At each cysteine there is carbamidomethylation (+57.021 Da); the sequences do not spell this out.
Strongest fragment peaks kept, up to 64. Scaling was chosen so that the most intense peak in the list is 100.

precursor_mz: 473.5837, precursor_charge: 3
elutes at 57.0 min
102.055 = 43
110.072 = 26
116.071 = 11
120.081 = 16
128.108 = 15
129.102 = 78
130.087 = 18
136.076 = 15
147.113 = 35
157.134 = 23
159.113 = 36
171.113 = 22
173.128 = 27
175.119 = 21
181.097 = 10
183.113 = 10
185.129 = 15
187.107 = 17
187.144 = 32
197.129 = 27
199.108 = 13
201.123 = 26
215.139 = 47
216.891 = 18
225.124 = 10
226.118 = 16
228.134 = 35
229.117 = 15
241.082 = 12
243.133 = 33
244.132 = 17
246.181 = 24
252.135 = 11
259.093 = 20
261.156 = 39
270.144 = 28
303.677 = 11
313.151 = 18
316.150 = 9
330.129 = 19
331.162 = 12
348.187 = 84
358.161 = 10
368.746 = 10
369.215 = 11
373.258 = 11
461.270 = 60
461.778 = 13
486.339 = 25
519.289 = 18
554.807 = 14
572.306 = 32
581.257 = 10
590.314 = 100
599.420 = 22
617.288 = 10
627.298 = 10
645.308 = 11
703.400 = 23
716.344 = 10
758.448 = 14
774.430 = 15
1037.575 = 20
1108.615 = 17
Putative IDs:
1) VTSVEEAIEISNK, probability 99%
Formula: C60H103N15O24
Theoretical neutral mass: 1417.7300 Da
Mass error: -0.5 ppm
Explained intensity: 49%
Bond coverage: 8 of 12
Taxon: Streptococcus mutans
Precursor neutral mass: 1417.729 Da
Stretches of unproven order: V1-T2, S3-E6
Peak identities: 102.06 is Imm-E; 129.10 is y1-18; 130.09 is y1-17; 147.11 is y1; 173.13 is a2; 183.11 is b2-18; 201.12 is b2; 244.13 is y2-17; 261.16 is y2; 270.14 is b3-18; 316.15 is internal SVE; 330.13 is internal EEA; 331.16 is y3-17; 348.19 is y3; 358.16 is internal VEE; 369.22 is b4-18; 461.27 is y4; 572.31 is y5-18; 590.31 is y5; 627.30 is b6-18; 645.31 is b6; 703.40 is y6; 716.34 is b7; 774.43 is y7

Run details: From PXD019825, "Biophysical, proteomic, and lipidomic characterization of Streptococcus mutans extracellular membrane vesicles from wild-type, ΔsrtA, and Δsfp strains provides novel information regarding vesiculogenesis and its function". The sample derives from Streptococcus mutans serotype C. Digestion protease: trypsin. Instrument of acquisition: Q Exactive HF.